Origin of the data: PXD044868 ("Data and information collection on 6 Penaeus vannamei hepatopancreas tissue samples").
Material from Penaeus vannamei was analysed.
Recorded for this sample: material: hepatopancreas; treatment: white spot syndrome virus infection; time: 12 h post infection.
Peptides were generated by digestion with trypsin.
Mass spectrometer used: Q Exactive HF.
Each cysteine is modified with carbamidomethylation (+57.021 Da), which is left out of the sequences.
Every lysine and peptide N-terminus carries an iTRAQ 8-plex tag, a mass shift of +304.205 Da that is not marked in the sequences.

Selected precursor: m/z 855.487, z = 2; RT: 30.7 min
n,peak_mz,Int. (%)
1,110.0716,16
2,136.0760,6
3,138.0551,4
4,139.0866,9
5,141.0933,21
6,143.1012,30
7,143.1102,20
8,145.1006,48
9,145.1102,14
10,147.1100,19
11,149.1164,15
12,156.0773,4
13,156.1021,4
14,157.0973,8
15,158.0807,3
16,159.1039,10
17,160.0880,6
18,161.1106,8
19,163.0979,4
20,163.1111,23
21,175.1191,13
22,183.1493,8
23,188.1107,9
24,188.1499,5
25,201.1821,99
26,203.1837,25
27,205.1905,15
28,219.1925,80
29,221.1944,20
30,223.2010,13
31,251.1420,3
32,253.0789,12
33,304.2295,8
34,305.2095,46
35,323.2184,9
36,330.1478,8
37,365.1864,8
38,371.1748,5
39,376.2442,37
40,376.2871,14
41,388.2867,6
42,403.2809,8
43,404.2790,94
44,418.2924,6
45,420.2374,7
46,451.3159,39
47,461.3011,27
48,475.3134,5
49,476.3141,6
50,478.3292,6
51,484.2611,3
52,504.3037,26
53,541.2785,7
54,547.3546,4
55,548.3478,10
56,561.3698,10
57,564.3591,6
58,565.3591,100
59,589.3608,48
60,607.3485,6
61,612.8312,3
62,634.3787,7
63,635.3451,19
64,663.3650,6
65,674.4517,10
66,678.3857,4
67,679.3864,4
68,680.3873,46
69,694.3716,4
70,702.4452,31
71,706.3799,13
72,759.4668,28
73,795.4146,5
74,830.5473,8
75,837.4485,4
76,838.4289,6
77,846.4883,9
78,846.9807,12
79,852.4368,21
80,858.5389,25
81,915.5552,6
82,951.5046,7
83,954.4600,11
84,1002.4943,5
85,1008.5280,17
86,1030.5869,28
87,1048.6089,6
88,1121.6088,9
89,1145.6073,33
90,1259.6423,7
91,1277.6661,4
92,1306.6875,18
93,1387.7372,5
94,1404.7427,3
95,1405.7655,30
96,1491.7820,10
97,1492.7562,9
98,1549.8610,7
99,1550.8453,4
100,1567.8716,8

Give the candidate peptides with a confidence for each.
VGQLGVGDN(deam)NK (secure, 99%)

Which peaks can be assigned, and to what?
305.2095 -> tag ion, 376.2871 -> a1+, 404.2790 -> b1+, 451.3159 -> y1+, 461.3011 -> b2+, 561.3698 -> a3+, 565.3591 -> y2+, 589.3608 -> b3+, 663.3650 -> y3-NH3+, 674.4517 -> a4+, 680.3873 -> y3+, 702.4452 -> b4+, 759.4668 -> b5+, 795.4146 -> y4+, 846.4883 -> precursor-H2O++, 852.4368 -> y5+, 858.5389 -> b6+, 915.5552 -> b7+, 951.5046 -> y6+, 1008.5280 -> y7+, 1030.5869 -> b8+, 1121.6088 -> y8+, 1145.6073 -> b9+, 1259.6423 -> b10+, 1306.6875 -> y10+